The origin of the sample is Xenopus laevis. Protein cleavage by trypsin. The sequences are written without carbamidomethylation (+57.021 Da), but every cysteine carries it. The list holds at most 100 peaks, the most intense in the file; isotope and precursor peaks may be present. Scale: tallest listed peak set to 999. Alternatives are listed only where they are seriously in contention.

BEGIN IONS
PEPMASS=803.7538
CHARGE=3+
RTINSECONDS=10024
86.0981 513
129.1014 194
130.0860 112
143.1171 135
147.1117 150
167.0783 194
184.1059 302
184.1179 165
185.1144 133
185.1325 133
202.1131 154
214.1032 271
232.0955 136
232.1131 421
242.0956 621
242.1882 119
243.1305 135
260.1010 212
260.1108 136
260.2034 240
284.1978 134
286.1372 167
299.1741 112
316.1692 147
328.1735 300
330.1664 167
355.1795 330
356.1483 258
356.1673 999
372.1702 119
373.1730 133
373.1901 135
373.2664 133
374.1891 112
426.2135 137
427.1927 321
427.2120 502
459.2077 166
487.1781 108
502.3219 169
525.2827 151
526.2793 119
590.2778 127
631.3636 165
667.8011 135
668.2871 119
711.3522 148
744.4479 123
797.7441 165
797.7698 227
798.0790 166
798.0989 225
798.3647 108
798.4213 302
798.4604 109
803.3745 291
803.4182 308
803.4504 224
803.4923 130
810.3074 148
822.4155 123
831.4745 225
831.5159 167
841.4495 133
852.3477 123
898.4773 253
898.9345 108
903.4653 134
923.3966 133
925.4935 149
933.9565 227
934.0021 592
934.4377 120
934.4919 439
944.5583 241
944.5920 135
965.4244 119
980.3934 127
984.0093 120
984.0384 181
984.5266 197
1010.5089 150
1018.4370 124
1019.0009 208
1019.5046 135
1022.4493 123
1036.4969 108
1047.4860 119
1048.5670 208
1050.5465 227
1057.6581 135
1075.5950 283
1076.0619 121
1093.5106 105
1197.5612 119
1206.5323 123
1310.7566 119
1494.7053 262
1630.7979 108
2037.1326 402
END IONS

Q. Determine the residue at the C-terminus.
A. Lysine, written K.

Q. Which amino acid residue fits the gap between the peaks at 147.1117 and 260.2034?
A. The step is 113.0917; leucine or isoleucine (L/I) has residue mass 113.0841 and matches it.

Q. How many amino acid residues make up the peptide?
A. Its length is 21 residues.

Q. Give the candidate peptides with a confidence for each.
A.
1. QMIAVADENQDHLLSLEEILK | 99%

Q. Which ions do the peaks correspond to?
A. 147.1117 y1, 260.2034 y2, 373.2664 y3, 502.3219 y4, 631.3636 y5, 744.4479 y6, 831.4745 y7, 944.5583 y8, 1057.6581 y9, 898.4773 y15^2, 933.9565 y16^2, 1075.5950 y19^2, 260.1108 b2, 373.1901 b3, 1019.0009 b18^2, 129.1014 y1-H2O, 130.0860 y1-NH3, 242.1882 y2-H2O, 925.4935 y16-NH3^2, 242.0956 b2-H2O, 355.1795 b3-H2O, 356.1673 b3-NH3, 426.2135 b4-H2O, 427.1927 b4-NH3, 525.2827 b5-H2O, 526.2793 b5-NH3, 711.3522 b7-H2O, 1197.5612 b11-H2O, 667.8011 b12-H2O^2, 668.2871 b12-NH3^2, 1010.5089 b18-NH3^2, 232.1131 a2, 797.7441 prec-H2O^3, 284.1978 internal IAV, 286.1372 internal VAD, 316.1692 internal MIA, 330.1664 internal SLE, 372.1702 internal LEE, 459.2077 internal SLEE, 487.1781 internal DENQ, 86.0981 imm. L/I, 798.0790 prec-H2O^3 isotope, 798.4213 prec-H2O^3 2nd isotope, 1019.5046 b18^2 isotope

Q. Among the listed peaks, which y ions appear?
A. y1, y2, y3, y4, y5, y6, y7, y8, y9, y15, y16 and y19.